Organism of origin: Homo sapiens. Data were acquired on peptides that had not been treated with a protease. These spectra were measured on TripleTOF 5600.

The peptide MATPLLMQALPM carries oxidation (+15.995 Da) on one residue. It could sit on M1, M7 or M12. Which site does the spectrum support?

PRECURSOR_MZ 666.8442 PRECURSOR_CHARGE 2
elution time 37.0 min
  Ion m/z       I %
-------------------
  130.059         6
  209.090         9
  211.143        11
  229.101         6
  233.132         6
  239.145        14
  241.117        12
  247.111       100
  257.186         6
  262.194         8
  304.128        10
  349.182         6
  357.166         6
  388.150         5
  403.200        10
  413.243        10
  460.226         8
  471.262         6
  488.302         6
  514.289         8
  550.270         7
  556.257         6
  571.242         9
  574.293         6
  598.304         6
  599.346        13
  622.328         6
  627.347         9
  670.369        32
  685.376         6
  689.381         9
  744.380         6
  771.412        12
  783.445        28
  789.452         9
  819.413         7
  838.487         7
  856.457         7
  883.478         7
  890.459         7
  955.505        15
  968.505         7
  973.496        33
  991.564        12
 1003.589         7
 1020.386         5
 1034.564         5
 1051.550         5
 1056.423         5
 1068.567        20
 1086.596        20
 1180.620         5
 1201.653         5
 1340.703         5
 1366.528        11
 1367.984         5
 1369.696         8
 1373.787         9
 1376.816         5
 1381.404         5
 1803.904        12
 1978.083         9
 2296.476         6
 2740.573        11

For y2 at 247.111, b9 at 973.496 and b10 at 1086.596, M7 gives a match and placement on M12 gives none. With the modification on M7 there is a fit to b3 at 304.128, b5 at 514.289 and b6 at 627.347; with it on M1 there is not. Modified at M7: MATPLLM(ox)QALPM.

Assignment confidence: 99%
Interpreted peaks: {"y2": 247.111, "b9": 973.496, "internal PLLM(ox)QA": 670.369, "b10": 1086.596, "b10-18": 1068.567, "b9-18": 955.505, "b3": 304.128, "b6": 627.347, "internal LM(ox)QA": 460.226, "b5": 514.289, "y7": 819.413, "internal PLLM(ox)": 471.262, "y2-18": 229.101, "y11": 1201.653}